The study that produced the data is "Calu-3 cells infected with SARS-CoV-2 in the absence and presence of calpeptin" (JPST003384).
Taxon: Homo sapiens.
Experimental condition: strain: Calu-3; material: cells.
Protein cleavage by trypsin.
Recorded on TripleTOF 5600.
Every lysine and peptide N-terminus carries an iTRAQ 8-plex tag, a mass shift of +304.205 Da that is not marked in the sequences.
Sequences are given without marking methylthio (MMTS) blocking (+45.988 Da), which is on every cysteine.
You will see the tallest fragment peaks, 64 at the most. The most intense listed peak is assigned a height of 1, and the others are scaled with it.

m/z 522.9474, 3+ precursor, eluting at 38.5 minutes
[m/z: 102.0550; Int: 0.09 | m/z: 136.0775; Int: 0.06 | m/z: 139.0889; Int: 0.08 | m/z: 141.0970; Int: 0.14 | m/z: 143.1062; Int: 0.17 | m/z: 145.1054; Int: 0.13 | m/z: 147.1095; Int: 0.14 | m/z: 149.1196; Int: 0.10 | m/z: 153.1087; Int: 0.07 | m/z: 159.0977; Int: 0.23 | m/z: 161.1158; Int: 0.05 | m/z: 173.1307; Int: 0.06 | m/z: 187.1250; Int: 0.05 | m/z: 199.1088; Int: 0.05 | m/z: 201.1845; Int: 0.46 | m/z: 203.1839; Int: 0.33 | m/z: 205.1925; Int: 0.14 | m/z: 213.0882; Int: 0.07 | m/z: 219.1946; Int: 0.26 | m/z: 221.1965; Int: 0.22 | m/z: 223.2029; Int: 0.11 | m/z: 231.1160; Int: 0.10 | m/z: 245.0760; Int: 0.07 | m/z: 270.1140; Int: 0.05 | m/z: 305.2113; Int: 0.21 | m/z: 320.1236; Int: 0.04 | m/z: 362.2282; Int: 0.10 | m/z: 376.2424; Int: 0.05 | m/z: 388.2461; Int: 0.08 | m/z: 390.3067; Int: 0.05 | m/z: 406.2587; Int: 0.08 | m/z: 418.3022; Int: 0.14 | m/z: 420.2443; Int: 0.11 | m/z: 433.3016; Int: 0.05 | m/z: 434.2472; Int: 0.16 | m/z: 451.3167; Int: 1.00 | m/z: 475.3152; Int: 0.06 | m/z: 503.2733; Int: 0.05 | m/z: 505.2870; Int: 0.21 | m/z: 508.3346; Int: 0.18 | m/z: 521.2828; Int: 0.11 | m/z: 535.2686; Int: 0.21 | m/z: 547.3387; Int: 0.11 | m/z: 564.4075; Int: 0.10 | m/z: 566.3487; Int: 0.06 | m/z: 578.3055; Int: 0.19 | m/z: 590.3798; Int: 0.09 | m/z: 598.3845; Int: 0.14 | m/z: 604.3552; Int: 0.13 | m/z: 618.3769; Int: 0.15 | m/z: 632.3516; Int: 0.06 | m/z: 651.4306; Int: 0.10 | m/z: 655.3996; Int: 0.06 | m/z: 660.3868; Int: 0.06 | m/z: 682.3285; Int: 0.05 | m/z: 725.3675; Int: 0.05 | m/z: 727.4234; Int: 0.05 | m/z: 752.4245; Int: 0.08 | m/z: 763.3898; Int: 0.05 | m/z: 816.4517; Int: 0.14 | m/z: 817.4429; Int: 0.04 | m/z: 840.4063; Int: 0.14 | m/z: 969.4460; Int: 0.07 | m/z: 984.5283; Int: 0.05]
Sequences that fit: {"TDGFDEFK": 0.99}
Modifications: only the fixed ones; Elemental formula: C57[13C]14H107N15[15N]2O22; Precursor error: +1.1 ppm; Protein's organism: Homo sapiens; Residues whose order the peaks leave open: none
Marked peaks: 451.32 is y1; 598.38 is y2; 727.42 is y3; 406.26 is b1; 521.28 is b2; 578.31 is b3; 725.37 is b4; 840.41 is b5; 969.45 is b6; 503.27 is b2-H2O; 320.12 is int. DGF; 102.06 is imm E; 305.21 is tag ion